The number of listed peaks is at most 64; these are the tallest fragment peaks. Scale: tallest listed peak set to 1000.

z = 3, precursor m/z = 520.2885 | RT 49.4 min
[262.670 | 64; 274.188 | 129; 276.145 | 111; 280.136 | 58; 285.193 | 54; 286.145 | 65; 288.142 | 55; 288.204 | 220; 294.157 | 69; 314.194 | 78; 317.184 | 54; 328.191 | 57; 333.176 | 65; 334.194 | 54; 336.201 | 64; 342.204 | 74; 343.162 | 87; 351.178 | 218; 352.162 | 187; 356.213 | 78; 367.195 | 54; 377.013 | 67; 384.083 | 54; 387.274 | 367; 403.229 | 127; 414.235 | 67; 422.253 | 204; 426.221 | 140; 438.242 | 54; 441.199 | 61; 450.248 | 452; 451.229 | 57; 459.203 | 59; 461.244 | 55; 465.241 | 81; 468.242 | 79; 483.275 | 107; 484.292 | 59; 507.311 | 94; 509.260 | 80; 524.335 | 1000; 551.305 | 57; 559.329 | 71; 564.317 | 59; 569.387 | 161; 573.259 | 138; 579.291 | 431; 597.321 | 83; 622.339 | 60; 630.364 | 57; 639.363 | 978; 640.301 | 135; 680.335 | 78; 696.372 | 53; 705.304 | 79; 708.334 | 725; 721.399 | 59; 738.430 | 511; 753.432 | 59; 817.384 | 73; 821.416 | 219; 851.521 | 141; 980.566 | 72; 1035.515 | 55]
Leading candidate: HGVGVEEIVDHVLR
How sure: very strong
Elemental formula: C68H111N21O21; Theoretical neutral mass: 1557.8263 Da; Precursor error: +11.1 ppm; Intensity explained: 69%; Cleavages seen: 10 of 13; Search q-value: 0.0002; Observed mass: 1557.844 Da; Order not shown by the fragments: H1-V3, L13-R14
Ions assigned:
[262.670 | 64 (y4++); 274.188 | 129 (?); 276.145 | 111 (b3-H2O+); 280.136 | 58 (?); 285.193 | 54 (?); 286.145 | 65 (?); 288.142 | 55 (?); 288.204 | 220 (y2+); 294.157 | 69 (b3+); 314.194 | 78 (?); 317.184 | 54 (?); 328.191 | 57 (?); 333.176 | 65 (?); 334.194 | 54 (?); 336.201 | 64 (?); 342.204 | 74 (int(EIV)); 343.162 | 87 (?); 351.178 | 218 (b4+); 352.162 | 187 (int(VDH)); 356.213 | 78 (?); 367.195 | 54 (?); 377.013 | 67 (?); 384.083 | 54 (?); 387.274 | 367 (y3+); 403.229 | 127 (?); 414.235 | 67 (?); 422.253 | 204 (a5+); 426.221 | 140 (?); 438.242 | 54 (?); 441.199 | 61 (?); 450.248 | 452 (b5+); 451.229 | 57 (int(VDHV)); 459.203 | 59 (?); 461.244 | 55 (?); 465.241 | 81 (?); 468.242 | 79 (?); 483.275 | 107 (?); 484.292 | 59 (?); 507.311 | 94 (y4-NH3+); 509.260 | 80 (b10-H2O++); 524.335 | 1000 (y4+); 551.305 | 57 (?); 559.329 | 71 (?); 564.317 | 59 (?); 569.387 | 161 (?); 573.259 | 138 (?); 579.291 | 431 (b6+); 597.321 | 83 (?); 622.339 | 60 (y5-NH3+); 630.364 | 57 (?); 639.363 | 978 (y5+); 640.301 | 135 (?); 680.335 | 78 (a7+); 696.372 | 53 (?); 705.304 | 79 (?); 708.334 | 725 (b7+); 721.399 | 59 (y6-NH3+); 738.430 | 511 (y6+); 753.432 | 59 (?); 817.384 | 73 (?); 821.416 | 219 (b8+); 851.521 | 141 (y7+); 980.566 | 72 (y8+); 1035.515 | 55 (b10+)]

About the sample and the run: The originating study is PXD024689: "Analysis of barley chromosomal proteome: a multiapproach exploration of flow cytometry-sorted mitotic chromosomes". Organism of origin: Hordeum vulgare. Sample conditions: strain: Morex. Protease: trypsin. The spectra were recorded on maXis.